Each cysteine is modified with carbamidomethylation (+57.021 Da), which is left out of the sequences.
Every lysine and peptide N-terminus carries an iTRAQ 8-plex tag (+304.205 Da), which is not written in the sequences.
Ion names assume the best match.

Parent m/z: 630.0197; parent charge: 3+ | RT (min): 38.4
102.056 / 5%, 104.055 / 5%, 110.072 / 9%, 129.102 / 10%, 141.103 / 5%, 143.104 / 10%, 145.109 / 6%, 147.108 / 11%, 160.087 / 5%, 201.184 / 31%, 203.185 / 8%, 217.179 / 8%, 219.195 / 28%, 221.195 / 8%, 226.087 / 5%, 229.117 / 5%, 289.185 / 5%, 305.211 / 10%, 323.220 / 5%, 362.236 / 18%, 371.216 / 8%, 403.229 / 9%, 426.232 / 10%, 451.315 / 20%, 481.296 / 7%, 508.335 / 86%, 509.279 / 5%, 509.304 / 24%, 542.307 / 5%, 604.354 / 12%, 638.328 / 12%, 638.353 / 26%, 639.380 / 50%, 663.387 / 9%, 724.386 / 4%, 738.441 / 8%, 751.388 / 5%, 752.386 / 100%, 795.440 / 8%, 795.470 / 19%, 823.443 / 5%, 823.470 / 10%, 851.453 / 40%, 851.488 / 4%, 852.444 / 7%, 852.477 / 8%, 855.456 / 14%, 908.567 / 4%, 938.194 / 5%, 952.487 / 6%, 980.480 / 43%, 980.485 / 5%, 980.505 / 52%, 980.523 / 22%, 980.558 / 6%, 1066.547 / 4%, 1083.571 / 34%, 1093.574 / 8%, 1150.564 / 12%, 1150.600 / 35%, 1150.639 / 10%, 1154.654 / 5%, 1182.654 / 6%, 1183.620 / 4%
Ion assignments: y1 (451.32), y2 (508.34), y3 (639.38), y4 (738.44), y5 (795.47), y6 (908.57), b1 (362.24), b2 (509.30), b3 (638.35), b4 (752.39), b5 (851.45), b6 (980.51), b7 (1093.57), b8 (1150.60), VE internal (229.12), immonium E (102.06), immonium M (104.06), cleaved tag (305.21)
Potential peptides:
* GFENVELGVMGK (confidence 99%)
Modified residues: only the fixed ones
Calculated mass: 1887.0385 Da
Precursor mass error: -0.7 ppm
Share of listed intensity explained: 53%
Backbone bonds with an ion: 11 of 11
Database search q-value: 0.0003
Neutral mass: 1887.037 Da

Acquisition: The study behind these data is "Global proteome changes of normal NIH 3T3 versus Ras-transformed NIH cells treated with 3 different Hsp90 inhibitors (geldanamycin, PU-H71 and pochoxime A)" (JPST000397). Sample from Mus musculus. Sample conditions: material: cultured fibroblast cells; time: 24 h treatment; medium: DMEM with 10% fetal bovine serum; mixed in run: normal NIH-3T3 and Ras-transformed NIH-3T3 cells treated with vehicle (DMSO), geldanamycin, PU-H71 or pochoxime A. The sample was digested using trypsin. Instrument: TripleTOF 5600.